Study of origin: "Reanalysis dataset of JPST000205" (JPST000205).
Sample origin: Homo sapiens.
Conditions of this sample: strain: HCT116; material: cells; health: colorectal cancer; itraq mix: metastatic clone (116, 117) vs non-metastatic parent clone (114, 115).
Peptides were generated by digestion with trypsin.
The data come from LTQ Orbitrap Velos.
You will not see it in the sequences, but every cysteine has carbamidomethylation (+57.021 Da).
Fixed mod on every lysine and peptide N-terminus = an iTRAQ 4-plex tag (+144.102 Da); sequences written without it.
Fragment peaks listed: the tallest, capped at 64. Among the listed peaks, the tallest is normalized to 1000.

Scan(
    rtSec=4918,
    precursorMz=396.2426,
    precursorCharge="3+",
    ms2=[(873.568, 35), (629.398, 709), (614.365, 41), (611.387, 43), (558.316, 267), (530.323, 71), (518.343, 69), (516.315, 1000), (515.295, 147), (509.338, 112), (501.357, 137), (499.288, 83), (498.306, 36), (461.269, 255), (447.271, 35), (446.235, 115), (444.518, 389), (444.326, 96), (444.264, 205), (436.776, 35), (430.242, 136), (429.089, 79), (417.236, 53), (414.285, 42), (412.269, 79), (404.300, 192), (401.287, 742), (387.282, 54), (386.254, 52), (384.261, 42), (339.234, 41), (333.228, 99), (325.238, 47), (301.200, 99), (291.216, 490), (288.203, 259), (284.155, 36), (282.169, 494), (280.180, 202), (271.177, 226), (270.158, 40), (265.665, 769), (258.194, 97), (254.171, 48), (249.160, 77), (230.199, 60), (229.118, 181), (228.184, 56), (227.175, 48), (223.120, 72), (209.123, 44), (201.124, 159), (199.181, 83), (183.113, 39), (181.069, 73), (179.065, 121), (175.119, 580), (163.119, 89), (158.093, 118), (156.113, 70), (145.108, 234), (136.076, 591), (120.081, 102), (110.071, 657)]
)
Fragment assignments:
| m/z | ion |
|---|---|
| 175.119 | y1 |
| 288.203 | y2 |
| 401.287 | y3 |
| 516.315 | y4 |
| 629.398 | y5 |
| 282.169 | b1 |
| 223.120 | b2++ |
| 558.316 | b3 |
| 158.093 | y1-NH3 |
| 271.177 | y2-NH3 |
| 384.261 | y3-NH3 |
| 498.306 | y4-H2O |
| 499.288 | y4-NH3 |
| 611.387 | y5-H2O |
| 254.171 | a1 |
| 417.236 | a2 |
| 530.323 | a3 |
| 199.181 | int. IL-CO |
| 201.124 | int. LD-CO |
| 227.175 | int. IL |
| 229.118 | int. LD |
| 110.071 | H immonium |
| 136.076 | Y immonium |
Candidate peptides:
* HYILDLLR - 99%
Mods: only the fixed ones
Mass error: +5.7 ppm
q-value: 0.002
Protein match: Clustered mitochondria protein homolog (CLUH, O75153)
Protein positions: 561-568
Precursor neutral mass: 1185.706 Da